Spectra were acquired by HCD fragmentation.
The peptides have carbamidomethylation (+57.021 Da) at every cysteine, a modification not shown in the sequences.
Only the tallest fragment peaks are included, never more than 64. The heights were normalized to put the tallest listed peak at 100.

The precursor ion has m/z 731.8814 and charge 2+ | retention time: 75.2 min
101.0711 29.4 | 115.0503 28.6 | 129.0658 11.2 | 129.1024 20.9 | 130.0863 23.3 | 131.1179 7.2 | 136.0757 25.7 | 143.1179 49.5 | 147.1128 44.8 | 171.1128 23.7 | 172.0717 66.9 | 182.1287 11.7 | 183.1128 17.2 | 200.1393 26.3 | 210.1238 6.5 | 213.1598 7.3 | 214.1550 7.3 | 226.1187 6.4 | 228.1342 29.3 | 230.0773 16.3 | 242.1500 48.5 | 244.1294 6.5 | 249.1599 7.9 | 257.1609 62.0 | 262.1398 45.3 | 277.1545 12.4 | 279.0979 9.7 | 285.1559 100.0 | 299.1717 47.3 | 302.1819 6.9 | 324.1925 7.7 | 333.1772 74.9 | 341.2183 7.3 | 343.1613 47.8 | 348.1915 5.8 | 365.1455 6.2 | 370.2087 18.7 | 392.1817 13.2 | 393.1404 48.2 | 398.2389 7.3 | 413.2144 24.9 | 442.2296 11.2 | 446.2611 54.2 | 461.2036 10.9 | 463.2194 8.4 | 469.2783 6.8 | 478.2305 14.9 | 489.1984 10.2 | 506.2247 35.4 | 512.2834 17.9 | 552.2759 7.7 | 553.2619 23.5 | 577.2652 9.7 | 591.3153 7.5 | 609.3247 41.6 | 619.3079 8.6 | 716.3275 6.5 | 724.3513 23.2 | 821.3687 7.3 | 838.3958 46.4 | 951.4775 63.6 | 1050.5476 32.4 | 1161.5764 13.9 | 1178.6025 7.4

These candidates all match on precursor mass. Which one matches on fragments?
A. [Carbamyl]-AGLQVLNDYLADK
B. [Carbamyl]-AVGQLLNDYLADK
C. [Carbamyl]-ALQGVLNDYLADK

It's A: [Carbamyl]-AGLQVLNDYLADK. The number of matched b and y ions is 15 for A, 10 for B and 13 for C.

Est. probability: 99%
Marked peaks:
101.0711: imm Q
115.0503: b1
129.1024: y1-H2O
130.0863: y1-NH3
136.0757: imm Y
143.1179: internal GL-CO
147.1128: y1
171.1128: internal GL
172.0717: b2
200.1393: internal QV-CO
213.1598: internal VL
214.1550: internal LQ-CO
228.1342: internal QV
230.0773: internal ND
242.1500: internal LQ
244.1294: y2-H2O
249.1599: internal YL-CO
257.1609: a3
262.1398: y2
277.1545: internal YL
279.0979: internal DY
285.1559: b3
299.1717: internal GLQ
333.1772: y3
341.2183: internal LQV
343.1613: internal LND
348.1915: internal YLA
392.1817: internal DYL
393.1404: internal NDY
398.2389: internal GLQV
413.2144: b4
442.2296: internal VLND
446.2611: y4
463.2194: internal DYLA
506.2247: internal LNDY
512.2834: b5
591.3153: y5-H2O
609.3247: y5
724.3513: y6
821.3687: y7-NH3
838.3958: y7
951.4775: y8
1050.5476: y9
1161.5764: y10-NH3
1178.6025: y10